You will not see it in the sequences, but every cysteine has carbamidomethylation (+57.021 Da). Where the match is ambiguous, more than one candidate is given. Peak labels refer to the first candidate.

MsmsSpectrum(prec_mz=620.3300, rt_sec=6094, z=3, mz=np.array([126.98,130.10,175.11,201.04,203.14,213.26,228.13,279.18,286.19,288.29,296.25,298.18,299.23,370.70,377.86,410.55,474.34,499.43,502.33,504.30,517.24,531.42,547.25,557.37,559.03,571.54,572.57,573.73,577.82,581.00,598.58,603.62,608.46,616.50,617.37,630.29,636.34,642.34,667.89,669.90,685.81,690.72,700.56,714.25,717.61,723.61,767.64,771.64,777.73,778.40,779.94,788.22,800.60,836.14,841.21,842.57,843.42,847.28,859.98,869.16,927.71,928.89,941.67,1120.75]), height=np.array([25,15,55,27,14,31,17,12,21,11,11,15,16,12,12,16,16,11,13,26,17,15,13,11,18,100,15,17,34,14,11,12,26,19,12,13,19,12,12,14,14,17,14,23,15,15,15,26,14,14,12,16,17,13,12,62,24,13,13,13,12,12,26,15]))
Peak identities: 175.11 is y1, 203.14 is b2, 474.34 is y4, 571.54 is y5, 572.57 is y5 isotope, 700.56 is y6, 771.64 is y7, 842.57 is y8, 843.42 is y8 isotope, 941.67 is y9
Best match: AMVEFLNLVAAEPDIAR, 0.99
Theoretical neutral mass: 1857.9659 Da | Share of listed intensity explained: 29% | Bond coverage: 8 of 16 | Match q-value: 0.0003

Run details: Sampled organism(s): Methylorubrum extorquens PA1. Digestion enzyme: trypsin. The instrument was Orbitrap Fusion, and the fragmentation method was HCD. Fragments were measured at unit resolution, so match them within 0.5 m/z.